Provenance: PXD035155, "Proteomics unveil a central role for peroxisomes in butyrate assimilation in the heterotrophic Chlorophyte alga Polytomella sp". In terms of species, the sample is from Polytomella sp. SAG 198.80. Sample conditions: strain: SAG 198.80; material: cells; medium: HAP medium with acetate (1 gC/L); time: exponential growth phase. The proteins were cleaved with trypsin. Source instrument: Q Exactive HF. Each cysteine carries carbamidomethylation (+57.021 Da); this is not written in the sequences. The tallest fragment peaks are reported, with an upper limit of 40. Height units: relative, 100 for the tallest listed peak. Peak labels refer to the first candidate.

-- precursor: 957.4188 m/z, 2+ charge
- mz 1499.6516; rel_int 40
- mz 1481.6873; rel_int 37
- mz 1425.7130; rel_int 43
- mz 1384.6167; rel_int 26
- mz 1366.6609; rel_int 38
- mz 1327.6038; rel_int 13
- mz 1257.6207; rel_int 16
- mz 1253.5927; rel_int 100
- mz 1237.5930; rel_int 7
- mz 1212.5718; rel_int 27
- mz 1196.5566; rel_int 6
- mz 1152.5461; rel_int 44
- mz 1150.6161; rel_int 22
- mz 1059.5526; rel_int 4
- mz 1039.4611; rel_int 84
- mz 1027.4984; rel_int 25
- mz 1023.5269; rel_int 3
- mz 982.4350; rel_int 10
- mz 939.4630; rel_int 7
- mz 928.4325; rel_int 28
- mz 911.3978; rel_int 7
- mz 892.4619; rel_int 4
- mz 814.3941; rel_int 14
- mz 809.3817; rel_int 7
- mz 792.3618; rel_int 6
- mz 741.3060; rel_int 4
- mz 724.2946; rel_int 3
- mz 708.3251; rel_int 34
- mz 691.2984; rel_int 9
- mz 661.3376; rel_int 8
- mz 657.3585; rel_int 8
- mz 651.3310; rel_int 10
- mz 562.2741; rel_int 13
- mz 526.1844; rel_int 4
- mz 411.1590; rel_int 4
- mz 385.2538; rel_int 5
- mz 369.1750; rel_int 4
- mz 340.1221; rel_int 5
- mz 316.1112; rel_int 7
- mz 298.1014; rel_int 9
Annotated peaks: b3-18 at 298.1014, b3 at 316.1112, y5 at 651.3310, y6 at 814.3941, y7-17 at 911.3978, y7 at 928.4325, y8 at 1027.4984, y10 at 1212.5718, y11 at 1327.6038, y12 at 1384.6167, y13 at 1499.6516
What it could be: {"EADVDGDGQVNYEEFVK": "99%"}
Mods: none
Elemental formula: C82H120N20O33
Theoretical neutral mass: 1912.8327 Da
Bonds covered: 9 of 16
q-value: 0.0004
Precursor neutral mass: 1912.823 Da